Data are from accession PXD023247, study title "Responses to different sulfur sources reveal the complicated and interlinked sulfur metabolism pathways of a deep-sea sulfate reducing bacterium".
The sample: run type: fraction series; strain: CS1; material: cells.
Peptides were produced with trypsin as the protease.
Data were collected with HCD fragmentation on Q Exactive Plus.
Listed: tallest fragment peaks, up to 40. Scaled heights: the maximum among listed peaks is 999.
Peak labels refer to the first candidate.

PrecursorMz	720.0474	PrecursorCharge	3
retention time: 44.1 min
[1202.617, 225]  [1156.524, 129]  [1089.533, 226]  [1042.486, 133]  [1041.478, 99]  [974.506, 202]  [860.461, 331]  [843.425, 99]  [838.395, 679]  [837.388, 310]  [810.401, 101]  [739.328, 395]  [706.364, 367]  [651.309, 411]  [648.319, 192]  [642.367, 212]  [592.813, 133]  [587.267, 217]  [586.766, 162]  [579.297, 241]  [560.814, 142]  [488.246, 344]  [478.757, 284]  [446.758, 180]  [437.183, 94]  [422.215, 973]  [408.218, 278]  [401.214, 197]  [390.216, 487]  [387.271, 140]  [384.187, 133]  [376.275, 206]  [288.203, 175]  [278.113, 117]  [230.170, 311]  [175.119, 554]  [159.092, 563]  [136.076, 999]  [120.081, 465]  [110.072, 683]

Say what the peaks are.
imm. H 110.072
imm. F 120.081
y1 175.119
cleaved tag 230.170
y2 288.203
y3 387.271
b5^2+ 422.215
b6^2+ 478.757
b8^2+ 592.813
b4-CH4SO 642.367
b4 706.364
b5 843.425
y7 860.461
y8 974.506
y9 1089.533
y10 1202.617

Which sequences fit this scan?
(tmt)-M(ox)TVEHLLDNPNFDVIR
Chance of being right: 0.99
Looks chimeric with: (tmt)-YADC(cam)VYNGFWYSPER (3+), giving y3 401.214, y4 488.246, b3 579.297, y5 651.309, b4 739.328, y6 837.388, b5 838.395, y8 1041.478